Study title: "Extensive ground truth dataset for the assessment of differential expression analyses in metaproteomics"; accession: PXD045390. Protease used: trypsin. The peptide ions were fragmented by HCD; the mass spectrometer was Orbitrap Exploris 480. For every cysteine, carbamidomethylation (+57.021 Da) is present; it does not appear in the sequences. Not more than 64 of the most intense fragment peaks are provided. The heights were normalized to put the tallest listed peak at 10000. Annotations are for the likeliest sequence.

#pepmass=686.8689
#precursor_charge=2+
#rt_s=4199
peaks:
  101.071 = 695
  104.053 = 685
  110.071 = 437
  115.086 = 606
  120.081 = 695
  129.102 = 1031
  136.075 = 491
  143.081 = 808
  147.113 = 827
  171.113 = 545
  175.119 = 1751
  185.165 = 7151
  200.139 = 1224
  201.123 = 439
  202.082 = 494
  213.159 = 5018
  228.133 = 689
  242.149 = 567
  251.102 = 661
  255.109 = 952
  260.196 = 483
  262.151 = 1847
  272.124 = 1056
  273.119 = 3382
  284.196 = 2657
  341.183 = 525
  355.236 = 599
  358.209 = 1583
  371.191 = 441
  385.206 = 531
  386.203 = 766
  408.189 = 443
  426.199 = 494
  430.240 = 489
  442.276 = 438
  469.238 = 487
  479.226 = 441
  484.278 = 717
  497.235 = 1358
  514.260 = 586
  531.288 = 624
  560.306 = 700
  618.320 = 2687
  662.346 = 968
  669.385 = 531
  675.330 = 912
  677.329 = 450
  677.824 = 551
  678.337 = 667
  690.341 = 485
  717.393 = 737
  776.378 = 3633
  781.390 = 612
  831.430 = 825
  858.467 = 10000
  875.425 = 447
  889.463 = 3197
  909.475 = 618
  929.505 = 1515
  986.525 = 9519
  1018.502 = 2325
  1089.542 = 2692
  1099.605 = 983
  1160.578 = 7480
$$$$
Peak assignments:
129.102,y1-H2O
147.113,y1
185.165,a2
213.159,b2
242.149,int(VAA)
260.196,y2
272.124,int(AAE)
284.196,b3
355.236,b4
371.191,int(VAAE)
385.206,int(AAEI)
484.278,b5
560.306,y5
675.330,y6
776.378,y7
889.463,y8
909.475,b9-H2O
1018.502,y9
1089.542,y10
1160.578,y11
Match: IVAAEITDNGEIK
Confidence: firm
Chemical formula: C59H101N15O22; Precursor mass error: -1.0 ppm; Precursor neutral mass: 1371.723 Da; Order not shown by the fragments: I1-V2, N9-E11
Apparently also in the isolation window: ASNIGAPVTLADSR [z=2] - y1 175.119, y2 262.151, b3 273.119, b4 386.203, b6 514.260, y6 662.346, y8 858.467, y9 929.505, y10 986.525, y11 1099.605